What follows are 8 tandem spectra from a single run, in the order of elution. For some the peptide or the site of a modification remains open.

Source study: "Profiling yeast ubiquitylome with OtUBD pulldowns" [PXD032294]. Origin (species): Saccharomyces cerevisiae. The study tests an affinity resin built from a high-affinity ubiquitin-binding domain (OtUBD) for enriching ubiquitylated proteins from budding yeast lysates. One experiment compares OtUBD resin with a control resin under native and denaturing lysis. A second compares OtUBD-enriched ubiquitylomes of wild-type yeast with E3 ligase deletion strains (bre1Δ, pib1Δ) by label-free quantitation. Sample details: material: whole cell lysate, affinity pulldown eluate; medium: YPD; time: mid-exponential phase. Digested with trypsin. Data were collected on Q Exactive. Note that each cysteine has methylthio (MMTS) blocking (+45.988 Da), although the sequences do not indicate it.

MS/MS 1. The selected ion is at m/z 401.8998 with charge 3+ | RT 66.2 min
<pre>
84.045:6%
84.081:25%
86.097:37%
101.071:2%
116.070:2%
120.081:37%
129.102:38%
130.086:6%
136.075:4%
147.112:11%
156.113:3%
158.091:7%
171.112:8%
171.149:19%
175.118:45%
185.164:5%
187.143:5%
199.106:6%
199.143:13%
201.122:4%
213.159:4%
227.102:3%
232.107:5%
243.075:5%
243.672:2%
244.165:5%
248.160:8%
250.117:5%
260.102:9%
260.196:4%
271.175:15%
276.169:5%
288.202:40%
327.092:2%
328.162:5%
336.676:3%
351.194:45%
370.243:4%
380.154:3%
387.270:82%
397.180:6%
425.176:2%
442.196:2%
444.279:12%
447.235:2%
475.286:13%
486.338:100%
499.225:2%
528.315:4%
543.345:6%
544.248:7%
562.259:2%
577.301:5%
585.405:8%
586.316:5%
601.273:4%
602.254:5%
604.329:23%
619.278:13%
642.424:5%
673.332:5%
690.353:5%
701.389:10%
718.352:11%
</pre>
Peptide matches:
1) FKGNN(+0.98)GVVVLR	high
2) FKGN(+0.98)NGVVVLR	very low
Explained intensity: 63% | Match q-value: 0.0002 | Taxon: Saccharomyces cerevisiae | Residues whose order the peaks leave open: F1-K2, G3-N4
Labelled peaks (best match):
<pre>
84.045:6% "unassigned"
84.081:25% "imm(K-17)"
86.097:37% "imm(L/I)"
101.071:2% "unassigned"
116.070:2% "unassigned"
120.081:37% "imm(F)"
129.102:38% "unassigned"
130.086:6% "unassigned"
136.075:4% "unassigned"
147.112:11% "unassigned"
156.113:3% "unassigned"
158.091:7% "y1-17"
171.112:8% "unassigned"
171.149:19% "int. VV-28"
175.118:45% "y1"
185.164:5% "int. VL-28"
187.143:5% "unassigned"
199.106:6% "unassigned"
199.143:13% "int. VV"
201.122:4% "unassigned"
213.159:4% "int. VL"
227.102:3% "unassigned"
232.107:5% "unassigned"
243.075:5% "unassigned"
243.672:2% "y4^2"
244.165:5% "unassigned"
248.160:8% "unassigned"
250.117:5% "unassigned"
260.102:9% "unassigned"
260.196:4% "unassigned"
271.175:15% "y2-17"
276.169:5% "b2"
288.202:40% "y2"
327.092:2% "unassigned"
328.162:5% "unassigned"
336.676:3% "unassigned"
351.194:45% "unassigned"
370.243:4% "y3-17"
380.154:3% "unassigned"
387.270:82% "y3"
397.180:6% "unassigned"
425.176:2% "unassigned"
442.196:2% "unassigned"
444.279:12% "unassigned"
447.235:2% "b4"
475.286:13% "unassigned"
486.338:100% "y4"
499.225:2% "unassigned"
528.315:4% "unassigned"
543.345:6% "unassigned"
544.248:7% "b5-18"
562.259:2% "b5"
577.301:5% "unassigned"
585.405:8% "y5"
586.316:5% "unassigned"
601.273:4% "b6-18"
602.254:5% "b6-17"
604.329:23% "unassigned"
619.278:13% "b6"
642.424:5% "y6"
673.332:5% "unassigned"
690.353:5% "a7"
701.389:10% "unassigned"
718.352:11% "b7"
</pre>

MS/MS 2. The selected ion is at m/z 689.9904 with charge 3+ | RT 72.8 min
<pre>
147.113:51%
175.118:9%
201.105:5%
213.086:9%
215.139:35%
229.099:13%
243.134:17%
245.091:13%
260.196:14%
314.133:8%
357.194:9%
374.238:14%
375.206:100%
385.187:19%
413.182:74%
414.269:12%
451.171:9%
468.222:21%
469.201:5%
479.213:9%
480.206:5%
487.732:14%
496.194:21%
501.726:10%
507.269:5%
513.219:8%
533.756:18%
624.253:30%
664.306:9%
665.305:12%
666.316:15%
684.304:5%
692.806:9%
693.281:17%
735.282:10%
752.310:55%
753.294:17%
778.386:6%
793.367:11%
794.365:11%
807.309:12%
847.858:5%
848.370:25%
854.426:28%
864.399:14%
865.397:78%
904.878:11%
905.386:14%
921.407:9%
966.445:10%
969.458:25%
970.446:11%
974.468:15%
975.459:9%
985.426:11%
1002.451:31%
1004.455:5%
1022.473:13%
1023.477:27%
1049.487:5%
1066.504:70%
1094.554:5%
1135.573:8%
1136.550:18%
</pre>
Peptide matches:
1) FN(-17.03)NHQQLHPDTSYENIK	low
2) FNNHQ(-17.03)QLHPDTSYENIK	very low
3) FNN(-17.03)HQQLHPDTSYENIK	very low
Labelled peaks (best match):
<pre>
147.113:51% "y1"
175.118:9% "unassigned"
201.105:5% "unassigned"
213.086:9% "int. PD"
215.139:35% "unassigned"
229.099:13% "unassigned"
243.134:17% "unassigned"
245.091:13% "b2"
260.196:14% "y2"
314.133:8% "int. PDT"
357.194:9% "unassigned"
374.238:14% "y3"
375.206:100% "unassigned"
385.187:19% "unassigned"
413.182:74% "unassigned"
414.269:12% "unassigned"
451.171:9% "unassigned"
468.222:21% "unassigned"
469.201:5% "unassigned"
479.213:9% "unassigned"
480.206:5% "unassigned"
487.732:14% "unassigned"
496.194:21% "b4"
501.726:10% "b8^2"
507.269:5% "int. HQQL"
513.219:8% "unassigned"
533.756:18% "y9^2"
624.253:30% "b5"
664.306:9% "unassigned"
665.305:12% "unassigned"
666.316:15% "unassigned"
684.304:5% "prec-17^3"
692.806:9% "b12-18^2"
693.281:17% "unassigned"
735.282:10% "b6-17"
752.310:55% "b6"
753.294:17% "unassigned"
778.386:6% "unassigned"
793.367:11% "unassigned"
794.365:11% "unassigned"
807.309:12% "unassigned"
847.858:5% "b14^2"
848.370:25% "b7-17"
854.426:28% "y7"
864.399:14% "unassigned"
865.397:78% "b7"
904.878:11% "b15^2"
905.386:14% "b15^2 M+1"
921.407:9% "unassigned"
966.445:10% "unassigned"
969.458:25% "y8"
970.446:11% "unassigned"
974.468:15% "unassigned"
975.459:9% "unassigned"
985.426:11% "b8-17"
1002.451:31% "b8"
1004.455:5% "unassigned"
1022.473:13% "unassigned"
1023.477:27% "unassigned"
1049.487:5% "y9-17"
1066.504:70% "y9"
1094.554:5% "unassigned"
1135.573:8% "unassigned"
1136.550:18% "unassigned"
</pre>

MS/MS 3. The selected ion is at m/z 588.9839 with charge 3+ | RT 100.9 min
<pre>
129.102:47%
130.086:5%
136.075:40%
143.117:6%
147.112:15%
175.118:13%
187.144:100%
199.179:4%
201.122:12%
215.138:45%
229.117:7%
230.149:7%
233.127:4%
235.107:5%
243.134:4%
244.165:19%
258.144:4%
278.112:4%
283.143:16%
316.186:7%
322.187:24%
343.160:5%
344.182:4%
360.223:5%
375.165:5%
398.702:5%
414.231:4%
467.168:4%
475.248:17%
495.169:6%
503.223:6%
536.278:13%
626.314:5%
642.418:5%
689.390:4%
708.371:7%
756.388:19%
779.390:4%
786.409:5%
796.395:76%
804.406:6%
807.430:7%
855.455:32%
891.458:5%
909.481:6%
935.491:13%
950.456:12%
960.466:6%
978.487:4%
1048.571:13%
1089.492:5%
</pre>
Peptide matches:
1) TKPSVENVIPYNQFK selected as M+1	very high
Explained intensity: 43% | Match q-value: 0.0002 | Taxon: Saccharomyces cerevisiae | Residues whose order the peaks leave open: T1-K2, P3-S4, E6-N7, P10-Y11, N12-F14
Labelled peaks:
<pre>
129.102:47% "y1-18"
130.086:5% "y1-17"
136.075:40% "imm(Y)"
143.117:6% "unassigned"
147.112:15% "y1"
175.118:13% "unassigned"
187.144:100% "unassigned"
199.179:4% "unassigned"
201.122:12% "unassigned"
215.138:45% "unassigned"
229.117:7% "unassigned"
230.149:7% "b2"
233.127:4% "unassigned"
235.107:5% "unassigned"
243.134:4% "unassigned"
244.165:19% "unassigned"
258.144:4% "unassigned"
278.112:4% "unassigned"
283.143:16% "unassigned"
316.186:7% "unassigned"
322.187:24% "unassigned"
343.160:5% "int. VEN"
344.182:4% "unassigned"
360.223:5% "unassigned"
375.165:5% "int. PYN"
398.702:5% "y6^2"
414.231:4% "b4"
467.168:4% "unassigned"
475.248:17% "unassigned"
495.169:6% "unassigned"
503.223:6% "int. PYNQ"
536.278:13% "y4"
626.314:5% "y10^2"
642.418:5% "unassigned"
689.390:4% "unassigned"
708.371:7% "unassigned"
756.388:19% "b7"
779.390:4% "unassigned"
786.409:5% "unassigned"
796.395:76% "y6"
804.406:6% "unassigned"
807.430:7% "unassigned"
855.455:32% "b8"
891.458:5% "unassigned"
909.481:6% "y7"
935.491:13% "unassigned"
950.456:12% "unassigned"
960.466:6% "unassigned"
978.487:4% "unassigned"
1048.571:13% "b10-17"
1089.492:5% "unassigned"
</pre>

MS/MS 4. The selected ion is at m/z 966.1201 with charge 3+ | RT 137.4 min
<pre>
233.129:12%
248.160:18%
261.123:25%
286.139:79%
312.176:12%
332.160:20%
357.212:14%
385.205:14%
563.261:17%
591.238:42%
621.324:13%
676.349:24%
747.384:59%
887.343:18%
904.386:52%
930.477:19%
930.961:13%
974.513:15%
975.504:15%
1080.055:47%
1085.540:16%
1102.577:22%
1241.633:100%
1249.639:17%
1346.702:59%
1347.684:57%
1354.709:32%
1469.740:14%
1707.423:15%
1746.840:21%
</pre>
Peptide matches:
1) M(+15.99)ETNVNQAPYAAENPFQNIALAEDTK selected as M+1	high
Explained intensity: 49% | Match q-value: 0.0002 | Taxon: Saccharomyces cerevisiae | Residues whose order the peaks leave open: M1-V5, N6-A8, P9-N14, N18-I19, A22-D24, T25-K26
Labelled peaks:
<pre>
233.129:12% "int. PY-28"
248.160:18% "y2"
261.123:25% "int. PY"
286.139:79% "unassigned"
312.176:12% "unassigned"
332.160:20% "int. APY"
357.212:14% "unassigned"
385.205:14% "int. ALAE"
563.261:17% "y5"
591.238:42% "b5"
621.324:13% "unassigned"
676.349:24% "y6"
747.384:59% "y7"
887.343:18% "b8-17"
904.386:52% "b8"
930.477:19% "unassigned"
930.961:13% "unassigned"
974.513:15% "y9"
975.504:15% "unassigned"
1080.055:47% "unassigned"
1085.540:16% "y10-17"
1102.577:22% "y10"
1241.633:100% "unassigned"
1249.639:17% "y11"
1346.702:59% "y12"
1347.684:57% "unassigned"
1354.709:32% "unassigned"
1469.740:14% "unassigned"
1707.423:15% "unassigned"
1746.840:21% "unassigned"
</pre>

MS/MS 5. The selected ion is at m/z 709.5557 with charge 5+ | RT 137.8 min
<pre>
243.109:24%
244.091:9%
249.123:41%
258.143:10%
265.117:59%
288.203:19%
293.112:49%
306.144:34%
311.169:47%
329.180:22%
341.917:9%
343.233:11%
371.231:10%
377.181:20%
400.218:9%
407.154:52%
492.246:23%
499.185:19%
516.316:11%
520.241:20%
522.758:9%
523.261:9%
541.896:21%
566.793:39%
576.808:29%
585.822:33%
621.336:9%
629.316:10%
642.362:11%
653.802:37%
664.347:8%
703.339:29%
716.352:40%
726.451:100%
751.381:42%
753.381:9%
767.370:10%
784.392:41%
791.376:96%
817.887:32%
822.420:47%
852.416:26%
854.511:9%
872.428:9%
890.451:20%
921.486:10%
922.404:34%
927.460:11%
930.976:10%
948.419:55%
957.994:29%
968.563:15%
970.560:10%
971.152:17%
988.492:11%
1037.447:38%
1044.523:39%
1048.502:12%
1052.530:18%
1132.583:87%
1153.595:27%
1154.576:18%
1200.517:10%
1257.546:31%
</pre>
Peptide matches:
1) YENIINQIDAQHKDLLTQVSEEQEMELRR selected as M+1	moderate
2) YENIIN(+0.98)QIDAQHKDLLTQVSEEQEMELRR	very low
Taxon: Saccharomyces cerevisiae
Labelled peaks (best match):
<pre>
243.109:24% "unassigned"
244.091:9% "unassigned"
249.123:41% "unassigned"
258.143:10% "unassigned"
265.117:59% "a2"
288.203:19% "unassigned"
293.112:49% "b2"
306.144:34% "unassigned"
311.169:47% "int. TQV-18"
329.180:22% "int. TQV"
341.917:9% "unassigned"
343.233:11% "unassigned"
371.231:10% "unassigned"
377.181:20% "unassigned"
400.218:9% "unassigned"
407.154:52% "b3"
492.246:23% "a4"
499.185:19% "unassigned"
516.316:11% "unassigned"
520.241:20% "b4"
522.758:9% "unassigned"
523.261:9% "b13^3"
541.896:21% "unassigned"
566.793:39% "unassigned"
576.808:29% "unassigned"
585.822:33% "unassigned"
621.336:9% "unassigned"
629.316:10% "unassigned"
642.362:11% "unassigned"
653.802:37% "y10^2"
664.347:8% "unassigned"
703.339:29% "y11^2"
716.352:40% "unassigned"
726.451:100% "unassigned"
751.381:42% "unassigned"
753.381:9% "unassigned"
767.370:10% "y12^2"
784.392:41% "b13^2"
791.376:96% "unassigned"
817.887:32% "y13^2"
822.420:47% "unassigned"
852.416:26% "y21^3"
854.511:9% "unassigned"
872.428:9% "unassigned"
890.451:20% "unassigned"
921.486:10% "unassigned"
922.404:34% "unassigned"
927.460:11% "unassigned"
930.976:10% "y15^2"
948.419:55% "unassigned"
957.994:29% "unassigned"
968.563:15% "unassigned"
970.560:10% "unassigned"
971.152:17% "unassigned"
988.492:11% "b8"
1037.447:38% "unassigned"
1044.523:39% "unassigned"
1048.502:12% "unassigned"
1052.530:18% "y17^2"
1132.583:87% "unassigned"
1153.595:27% "b20-18^2"
1154.576:18% "unassigned"
1200.517:10% "unassigned"
1257.546:31% "unassigned"
</pre>

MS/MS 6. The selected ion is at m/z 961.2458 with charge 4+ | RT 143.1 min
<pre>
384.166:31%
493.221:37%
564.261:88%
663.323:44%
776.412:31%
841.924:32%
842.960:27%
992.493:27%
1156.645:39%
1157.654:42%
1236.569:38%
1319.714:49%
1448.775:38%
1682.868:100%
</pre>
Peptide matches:
1) WSQIAVHAVHSASVNSVQWAPHEYGPLLLVASSDGK selected as M+1	low
Labelled peaks:
<pre>
384.166:31% "b3-18"
493.221:37% "y5"
564.261:88% "y6"
663.323:44% "y7"
776.412:31% "y8"
841.924:32% "unassigned"
842.960:27% "unassigned"
992.493:27% "unassigned"
1156.645:39% "y12"
1157.654:42% "y12 M+1"
1236.569:38% "unassigned"
1319.714:49% "y13"
1448.775:38% "y14"
1682.868:100% "y16"
</pre>

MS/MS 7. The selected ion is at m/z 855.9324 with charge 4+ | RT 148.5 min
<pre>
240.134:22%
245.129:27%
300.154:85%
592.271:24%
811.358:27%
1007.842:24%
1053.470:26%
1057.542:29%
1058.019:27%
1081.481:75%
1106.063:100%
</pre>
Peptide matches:
1) DALVSHTNNEKPFLSNFERPLFSLASESNR selected as M+1	low
Labelled peaks:
<pre>
240.134:22% "unassigned"
245.129:27% "int. PF"
300.154:85% "b3"
592.271:24% "y5"
811.358:27% "unassigned"
1007.842:24% "y26^3"
1053.470:26% "unassigned"
1057.542:29% "y18^2"
1058.019:27% "unassigned"
1081.481:75% "b10"
1106.063:100% "y19^2"
</pre>

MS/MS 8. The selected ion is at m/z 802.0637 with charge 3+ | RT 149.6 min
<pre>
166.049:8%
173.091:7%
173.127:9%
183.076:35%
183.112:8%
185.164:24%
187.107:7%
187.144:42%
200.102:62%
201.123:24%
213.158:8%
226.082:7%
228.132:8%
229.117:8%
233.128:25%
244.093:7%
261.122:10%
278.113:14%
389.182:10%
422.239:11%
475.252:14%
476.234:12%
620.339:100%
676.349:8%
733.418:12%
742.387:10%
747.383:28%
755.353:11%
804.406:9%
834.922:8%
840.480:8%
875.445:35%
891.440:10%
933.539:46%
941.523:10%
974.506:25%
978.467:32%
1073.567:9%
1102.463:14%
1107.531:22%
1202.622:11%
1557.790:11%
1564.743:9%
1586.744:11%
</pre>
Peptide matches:
1) VSADDPAVM(+15.99)AEVEVVQATVEAEK selected as M+1	high
Explained intensity: 23% | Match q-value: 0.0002 | Taxon: Saccharomyces cerevisiae | Residues whose order the peaks leave open: V1-S2, A3-V8, M9-E11, T18-V19, E20-K23
Labelled peaks:
<pre>
166.049:8% "unassigned"
173.091:7% "unassigned"
173.127:9% "unassigned"
183.076:35% "unassigned"
183.112:8% "unassigned"
185.164:24% "unassigned"
187.107:7% "b2"
187.144:42% "unassigned"
200.102:62% "unassigned"
201.123:24% "unassigned"
213.158:8% "unassigned"
226.082:7% "unassigned"
228.132:8% "unassigned"
229.117:8% "unassigned"
233.128:25% "unassigned"
244.093:7% "unassigned"
261.122:10% "unassigned"
278.113:14% "unassigned"
389.182:10% "int. AVM(+15.99)A"
422.239:11% "unassigned"
475.252:14% "unassigned"
476.234:12% "y4"
620.339:100% "unassigned"
676.349:8% "y6"
733.418:12% "unassigned"
742.387:10% "y14-18^2"
747.383:28% "y7"
755.353:11% "b8"
804.406:9% "unassigned"
834.922:8% "unassigned"
840.480:8% "unassigned"
875.445:35% "y8"
891.440:10% "unassigned"
933.539:46% "unassigned"
941.523:10% "unassigned"
974.506:25% "y9"
978.467:32% "unassigned"
1073.567:9% "y10"
1102.463:14% "b11"
1107.531:22% "unassigned"
1202.622:11% "y11"
1557.790:11% "unassigned"
1564.743:9% "unassigned"
1586.744:11% "unassigned"
</pre>